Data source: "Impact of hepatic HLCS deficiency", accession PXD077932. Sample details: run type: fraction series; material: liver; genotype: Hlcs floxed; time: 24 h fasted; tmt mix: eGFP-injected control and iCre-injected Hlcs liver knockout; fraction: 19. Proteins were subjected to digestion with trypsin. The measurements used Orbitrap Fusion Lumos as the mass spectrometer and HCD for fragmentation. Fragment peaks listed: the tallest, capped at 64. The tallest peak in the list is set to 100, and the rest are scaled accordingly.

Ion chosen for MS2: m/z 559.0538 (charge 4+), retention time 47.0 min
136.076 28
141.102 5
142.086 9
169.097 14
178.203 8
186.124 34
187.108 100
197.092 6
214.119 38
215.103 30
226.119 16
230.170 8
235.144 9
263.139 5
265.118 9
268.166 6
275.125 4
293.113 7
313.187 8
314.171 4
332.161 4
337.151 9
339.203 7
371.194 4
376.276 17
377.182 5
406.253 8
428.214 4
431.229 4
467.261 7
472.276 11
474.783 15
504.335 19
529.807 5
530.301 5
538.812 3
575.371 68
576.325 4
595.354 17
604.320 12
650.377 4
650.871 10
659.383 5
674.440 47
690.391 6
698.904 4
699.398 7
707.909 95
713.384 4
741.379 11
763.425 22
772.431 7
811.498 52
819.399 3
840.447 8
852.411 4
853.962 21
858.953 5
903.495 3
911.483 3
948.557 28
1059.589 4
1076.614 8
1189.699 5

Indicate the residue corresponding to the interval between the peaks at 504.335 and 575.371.
The spacing of 71.036 matches alanine (A), whose residue mass is 71.037.

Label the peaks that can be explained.
376.276 y1 +K(tmt); 504.335 y2 +Q; 575.371 y3 +A; 674.440 y4 +V; 811.498 y5 +H; 406.253 y5++; 948.557 y6 +H; 474.783 y6++; 1076.614 y7 +Q; 538.812 y7++; 1189.699 y8 +L; 595.354 y8++; 659.383 y9++ +Q; 707.909 y10++ +P; 472.276 y10+++; 772.431 y11++ +E; 853.962 y12++ +Y; 903.495 y13++ +V; 1059.589 y16++ +VVN; 215.103 b2 +DV; 314.171 b3 +V; 428.214 b4 +N; 530.301 y7-NH3++; 650.871 y9-NH3++; 699.398 y10-NH3++; 763.425 y11-H2O++; 197.092 b2-H2O; 187.108 a2; 186.124 internal VN-CO; 214.119 internal VN; 226.119 internal PQ; 235.144 internal VY-CO; 263.139 internal VY; 265.118 internal YE-CO; 275.125 internal HH; 293.113 internal YE; 313.187 internal VVN; 339.203 internal PQL; 377.182 internal NVY; 467.261 internal PQLQ; 604.320 internal PQLQH; 741.379 internal PQLQHH; 136.076 imm Y; 230.170 intact tag

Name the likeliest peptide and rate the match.
DVVNVYEPQLQHHVAQK(tmt) (very strong)